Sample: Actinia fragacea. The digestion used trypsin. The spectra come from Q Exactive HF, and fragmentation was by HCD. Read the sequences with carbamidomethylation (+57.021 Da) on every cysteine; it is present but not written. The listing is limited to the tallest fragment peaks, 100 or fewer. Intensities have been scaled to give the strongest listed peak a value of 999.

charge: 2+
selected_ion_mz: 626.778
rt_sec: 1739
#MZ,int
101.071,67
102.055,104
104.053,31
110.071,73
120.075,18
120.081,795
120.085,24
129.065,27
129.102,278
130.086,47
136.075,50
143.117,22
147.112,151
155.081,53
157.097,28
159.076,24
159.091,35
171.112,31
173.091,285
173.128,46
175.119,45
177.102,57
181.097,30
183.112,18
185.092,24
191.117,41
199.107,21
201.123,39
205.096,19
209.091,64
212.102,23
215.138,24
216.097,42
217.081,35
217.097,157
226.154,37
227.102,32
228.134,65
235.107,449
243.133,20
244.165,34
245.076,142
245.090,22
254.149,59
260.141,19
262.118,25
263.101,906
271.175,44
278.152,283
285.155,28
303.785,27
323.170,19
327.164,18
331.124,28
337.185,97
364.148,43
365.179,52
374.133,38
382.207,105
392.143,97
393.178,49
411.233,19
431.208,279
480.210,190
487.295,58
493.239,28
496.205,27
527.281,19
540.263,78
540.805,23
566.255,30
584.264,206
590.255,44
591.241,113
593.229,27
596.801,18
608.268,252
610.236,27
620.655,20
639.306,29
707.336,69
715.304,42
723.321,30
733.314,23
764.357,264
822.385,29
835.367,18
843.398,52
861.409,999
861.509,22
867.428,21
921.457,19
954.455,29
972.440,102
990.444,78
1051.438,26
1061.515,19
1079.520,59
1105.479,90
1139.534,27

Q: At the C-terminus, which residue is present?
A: K (lysine).

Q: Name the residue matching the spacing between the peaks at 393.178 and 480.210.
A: That is a gap of 87.032, so it matches serine (S) (residue mass 87.032).

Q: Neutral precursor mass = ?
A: 1251.541 Da, i.e. (m/z − 1.00728) × 2.

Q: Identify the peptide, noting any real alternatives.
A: FDEPGVQSDMK
Estimated probability: 99%

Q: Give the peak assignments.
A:
- imm(Q), 101.071
- imm(E), 102.055
- imm(M), 104.053
- imm(F), 120.081
- y(1)-H2O, 129.102
- y(1)-NH3, 130.086
- y(1), 147.112
- int PG, 155.081
- int GV, 157.097
- int EP-CO, 199.107
- int EP-H2O, 209.091
- int QS, 216.097
- int DE-CO, 217.081
- int EP, 227.102
- int VQ, 228.134
- a(2), 235.107
- int DE, 245.076
- b(2)-H2O, 245.090
- int PGV, 254.149
- y(2)-H2O, 260.141
- b(2), 263.101
- y(2), 278.152
- int GVQ, 285.155
- int QSD, 331.124
- a(3), 364.148
- b(3)-H2O, 374.133
- int PGVQ, 382.207
- b(3), 392.143
- y(3), 393.178
- y(8)(2+), 431.208
- y(4), 480.210
- int PGVQSD, 584.264
- y(5)-H2O, 590.255
- y(5)-NH3, 591.241
- y(5), 608.268
- y(6), 707.336
- y(7), 764.357
- y(8)-H2O, 843.398
- y(8), 861.409
- y(9)-H2O, 972.440
- y(9), 990.444
- y(10), 1105.479

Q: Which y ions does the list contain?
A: y1, y2, y3, y4, y5, y6, y7, y8, y9 and y10.

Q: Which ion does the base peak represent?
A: m/z 861.409 corresponds to y(8), i.e. the last 8 residues (PGVQSDMK), charge 1+.

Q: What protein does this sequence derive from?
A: Heat shock cognate 70 kDa protein-like (LOC116288652, A0A6P8H4Q9, Actinia tenebrosa), residues 78 to 88.